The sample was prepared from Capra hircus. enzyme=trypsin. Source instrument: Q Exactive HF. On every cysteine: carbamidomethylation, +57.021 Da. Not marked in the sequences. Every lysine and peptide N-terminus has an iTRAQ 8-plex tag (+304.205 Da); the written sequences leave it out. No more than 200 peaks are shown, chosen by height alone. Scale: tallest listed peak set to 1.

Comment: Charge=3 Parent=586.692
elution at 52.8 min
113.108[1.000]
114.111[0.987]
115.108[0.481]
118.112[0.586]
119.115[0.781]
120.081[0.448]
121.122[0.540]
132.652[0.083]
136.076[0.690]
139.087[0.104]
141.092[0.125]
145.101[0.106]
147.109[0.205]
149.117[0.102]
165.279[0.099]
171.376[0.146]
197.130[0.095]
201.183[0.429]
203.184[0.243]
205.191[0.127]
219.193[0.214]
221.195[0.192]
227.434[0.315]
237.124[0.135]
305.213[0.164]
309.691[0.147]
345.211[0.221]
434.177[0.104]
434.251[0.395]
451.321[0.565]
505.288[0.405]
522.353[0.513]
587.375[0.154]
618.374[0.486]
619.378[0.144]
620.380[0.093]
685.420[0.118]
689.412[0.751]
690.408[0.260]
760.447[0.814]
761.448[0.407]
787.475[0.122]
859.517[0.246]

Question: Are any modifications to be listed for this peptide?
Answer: Modifications to report: none.

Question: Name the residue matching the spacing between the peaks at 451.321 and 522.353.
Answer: The observed gap, 71.032, agrees with the residue mass of alanine (A), 71.037.

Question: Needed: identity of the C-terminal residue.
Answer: K, that is, lysine.

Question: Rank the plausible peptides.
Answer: EALAAVLTYAK, 0.99

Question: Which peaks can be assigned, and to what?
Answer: 451.32 y1, 522.35 y2, 685.42 y3, 434.25 b1, 505.29 b2, 618.37 b3, 689.41 b4, 760.45 b5, 859.52 b6, 136.08 immonium Y, 305.21 tag ion, 113.11 reporter ion, 114.11 reporter ion, 115.11 reporter ion, 118.11 reporter ion, 119.12 reporter ion, 121.12 reporter ion, 619.38 b3 M+1, 620.38 b3 M+2, 761.45 b5 M+1

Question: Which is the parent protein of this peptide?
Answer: Protein transport protein Sec31A (A0A8C2PGP4), residues 700 to 710; number of other genes with the same peptide: 4.